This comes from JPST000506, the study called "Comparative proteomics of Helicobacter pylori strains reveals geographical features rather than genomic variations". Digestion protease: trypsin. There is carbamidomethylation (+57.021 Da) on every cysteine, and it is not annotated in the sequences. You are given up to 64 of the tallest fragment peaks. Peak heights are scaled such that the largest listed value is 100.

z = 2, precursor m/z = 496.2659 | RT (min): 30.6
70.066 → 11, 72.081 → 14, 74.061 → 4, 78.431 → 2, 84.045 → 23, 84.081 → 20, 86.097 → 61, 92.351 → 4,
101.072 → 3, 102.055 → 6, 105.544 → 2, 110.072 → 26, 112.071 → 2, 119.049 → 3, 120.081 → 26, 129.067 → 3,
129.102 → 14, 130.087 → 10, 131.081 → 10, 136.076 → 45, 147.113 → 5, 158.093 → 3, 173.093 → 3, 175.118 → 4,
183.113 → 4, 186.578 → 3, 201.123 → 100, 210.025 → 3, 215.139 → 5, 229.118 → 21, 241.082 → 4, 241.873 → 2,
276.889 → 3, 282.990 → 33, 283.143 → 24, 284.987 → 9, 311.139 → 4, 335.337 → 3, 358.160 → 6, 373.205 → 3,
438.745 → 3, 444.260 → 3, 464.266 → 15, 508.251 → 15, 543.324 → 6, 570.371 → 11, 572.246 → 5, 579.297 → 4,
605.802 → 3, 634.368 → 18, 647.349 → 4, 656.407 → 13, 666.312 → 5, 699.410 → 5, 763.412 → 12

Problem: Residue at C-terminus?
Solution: It is lysine (K).

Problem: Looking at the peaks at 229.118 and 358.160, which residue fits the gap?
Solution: The residue mass of glutamate (E) is 129.043, which matches the gap of 129.042.

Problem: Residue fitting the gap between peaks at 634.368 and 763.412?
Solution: The difference is 129.044, which corresponds to glutamate (E), residue mass 129.043.

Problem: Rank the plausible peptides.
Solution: DLEAM(+15.99)LRK
Estimated confidence: 0.95

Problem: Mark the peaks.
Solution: imm. E-18 = 84.05; imm. K-17 = 84.08; imm. L/I = 86.10; imm. E = 102.06; y1-18 = 129.10; y1-17 = 130.09; y1 = 147.11; a2 = 201.12; b2 = 229.12; b3 = 358.16; y6-18^2+ = 373.21; y7^2+ = 438.75; prec-64^2+ = 464.27; y5-64 = 570.37; y5 = 634.37; y6-64 = 699.41; y6 = 763.41